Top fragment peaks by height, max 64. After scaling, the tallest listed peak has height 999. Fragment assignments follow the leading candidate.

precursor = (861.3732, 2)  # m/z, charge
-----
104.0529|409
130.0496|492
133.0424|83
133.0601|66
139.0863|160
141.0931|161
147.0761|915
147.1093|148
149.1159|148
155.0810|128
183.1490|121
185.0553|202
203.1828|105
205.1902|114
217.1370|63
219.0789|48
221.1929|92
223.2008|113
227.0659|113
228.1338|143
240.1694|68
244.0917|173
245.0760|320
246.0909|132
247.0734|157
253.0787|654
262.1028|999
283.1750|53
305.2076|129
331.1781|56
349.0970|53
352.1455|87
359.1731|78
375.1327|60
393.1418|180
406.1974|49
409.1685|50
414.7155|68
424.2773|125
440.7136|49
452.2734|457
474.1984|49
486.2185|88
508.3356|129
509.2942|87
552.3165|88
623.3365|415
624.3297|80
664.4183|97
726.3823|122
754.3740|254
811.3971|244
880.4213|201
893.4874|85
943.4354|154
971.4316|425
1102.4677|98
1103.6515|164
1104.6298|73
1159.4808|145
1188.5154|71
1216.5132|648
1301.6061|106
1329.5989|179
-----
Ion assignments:
262.10 → y2
147.08 → y1
1216.51 → b9
130.05 → y1-NH3
452.27 → b1
971.43 → b6
623.34 → b3
104.05 → imm. M
245.08 → y2-NH3
754.37 → b4
811.40 → b5
393.14 → y3
1329.60 → b10
244.09 → y2-H2O
247.07 → int(MD)
943.44 → a6
1159.48 → b8
228.13 → int(GGL)
305.21 → tag ion
424.28 → a1
726.38 → a4
1301.61 → a10
1102.47 → b7
509.29 → b2
133.04 → imm. C(cam)
359.17 → int(MGGL)
1188.52 → a9
375.13 → y3-H2O
349.10 → int(MGC[+57.0215])
219.08 → int(MD-CO)
Rank 1: [+304.2054]-FGNMGC[+57.0215]MGGLMDQ
Certainty: almost certain, 99%
Modifications: an iTRAQ 8-plex tag on the N-terminus and carbamidomethylation on C6
Molecular formula: C63[13C]7H112N19[15N]O22S4
Bond coverage: 12 of 12
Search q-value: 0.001
Neutral mass: 1720.732 Da
Specificity: one end was not made by the enzyme
Residues the ladder does not order: none

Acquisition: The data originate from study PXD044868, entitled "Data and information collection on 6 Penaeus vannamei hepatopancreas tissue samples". Sample organism: Penaeus vannamei. Recorded for this sample: material: hepatopancreas; treatment: white spot syndrome virus infection; time: 12 h post infection. Peptides were generated by digestion with trypsin. MS used: Q Exactive HF.